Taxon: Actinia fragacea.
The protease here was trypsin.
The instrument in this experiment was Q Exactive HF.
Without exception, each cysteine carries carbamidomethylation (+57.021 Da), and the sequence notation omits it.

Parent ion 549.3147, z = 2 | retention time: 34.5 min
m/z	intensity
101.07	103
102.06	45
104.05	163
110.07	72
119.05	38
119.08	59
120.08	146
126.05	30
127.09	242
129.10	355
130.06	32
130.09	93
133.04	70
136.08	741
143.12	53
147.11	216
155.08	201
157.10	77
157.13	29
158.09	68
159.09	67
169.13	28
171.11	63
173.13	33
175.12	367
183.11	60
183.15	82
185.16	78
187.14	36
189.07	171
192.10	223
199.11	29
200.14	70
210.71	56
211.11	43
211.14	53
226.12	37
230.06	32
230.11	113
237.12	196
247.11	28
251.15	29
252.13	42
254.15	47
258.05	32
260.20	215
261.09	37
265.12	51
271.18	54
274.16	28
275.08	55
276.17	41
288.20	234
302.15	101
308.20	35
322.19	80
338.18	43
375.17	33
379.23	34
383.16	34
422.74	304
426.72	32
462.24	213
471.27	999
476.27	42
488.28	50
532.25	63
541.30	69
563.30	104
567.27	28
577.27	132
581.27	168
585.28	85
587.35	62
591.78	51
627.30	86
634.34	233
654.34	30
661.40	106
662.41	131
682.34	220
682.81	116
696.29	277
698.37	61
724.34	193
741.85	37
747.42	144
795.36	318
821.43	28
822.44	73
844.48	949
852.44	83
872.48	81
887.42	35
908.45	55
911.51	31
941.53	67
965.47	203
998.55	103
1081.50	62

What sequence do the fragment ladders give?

Precursor: m/z 549.3147; charge: 2+; neutral mass: 1096.615 Da.

From a start of water plus a proton (19.018), the y ions read from the C-terminal end:
y1 147.11: +128.09 = K
y2 260.20: +113.09 = L/I
y4 476.27: +216.07 = a gap that could be D + T, or E + S
y5 563.30: +87.03 = S
y6 634.34: +71.04 = A
y7 747.42: +113.08 = L/I
y8 844.48: +97.06 = P
y9 941.53: +97.05 = P
y10 998.55: +57.02 = G
Delta (MH+ - last y): 99.07 = V

With a proton (1.007) as the starting point, the b ladder from the N-terminus reads:
b? 157.10: +156.09 = a gap that could be R, or G + V
b? 254.15: +97.05 = P

These steps get as far as VGPPLAS[216.07]LK, leaving the gaps open. L = Leu or Ile.

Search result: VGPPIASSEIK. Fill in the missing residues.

SE weighs 216.075, for the gap of 216.07.
Calculated mass 1096.613 Da; observed 1096.615 Da.

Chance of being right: 0.99
What each peak is:
102.06 E immonium
129.10 a2
130.09 y1-NH3
147.11 y1
157.10 b2
252.13 internal-GPP
254.15 b3
260.20 y2
308.20 internal-PPI
379.23 internal-PPIA
422.74 y8 2+
471.27 y9 2+
476.27 y4
563.30 y5
585.28 internal-PIASSE
634.34 y6
747.42 y7
844.48 y8
941.53 y9
998.55 y10